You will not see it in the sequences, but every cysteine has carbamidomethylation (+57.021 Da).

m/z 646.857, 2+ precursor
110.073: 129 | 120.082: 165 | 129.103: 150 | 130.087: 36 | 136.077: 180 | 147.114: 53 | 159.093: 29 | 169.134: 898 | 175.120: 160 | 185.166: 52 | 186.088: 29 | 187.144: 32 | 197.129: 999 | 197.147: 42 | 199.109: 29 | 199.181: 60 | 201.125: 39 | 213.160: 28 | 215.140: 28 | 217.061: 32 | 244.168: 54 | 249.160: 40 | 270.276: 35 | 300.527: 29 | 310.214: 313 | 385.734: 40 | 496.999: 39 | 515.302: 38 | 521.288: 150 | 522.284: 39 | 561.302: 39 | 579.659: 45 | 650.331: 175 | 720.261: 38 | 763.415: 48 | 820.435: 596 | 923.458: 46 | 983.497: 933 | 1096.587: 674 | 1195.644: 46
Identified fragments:
175.120  y1 +R
521.288  y4 +FQA
650.331  y5 +E
763.415  y6 +L
820.435  y7 +G
983.497  y8 +Y
1096.587  y9 +I
1195.644  y10 +V
197.129  b2 +PV
310.214  b3 +I
169.134  a2
185.166  int VI-CO
213.160  int VI
120.082  immonium F
136.077  immonium Y
ID: PVIYGLEFQAR
Match probability: 0.99
Elemental formula: C61H93N15O16 | Intensity explained: 82% | From protein: EARP and GARP complex-interacting protein 1 (EIPR1, Q53HC9) | Protein positions: 6-16 | Species: Homo sapiens | Residues the ladder does not order: F8-A10

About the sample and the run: The sample analysed here came from Homo sapiens. Fragmentation technique: HCD.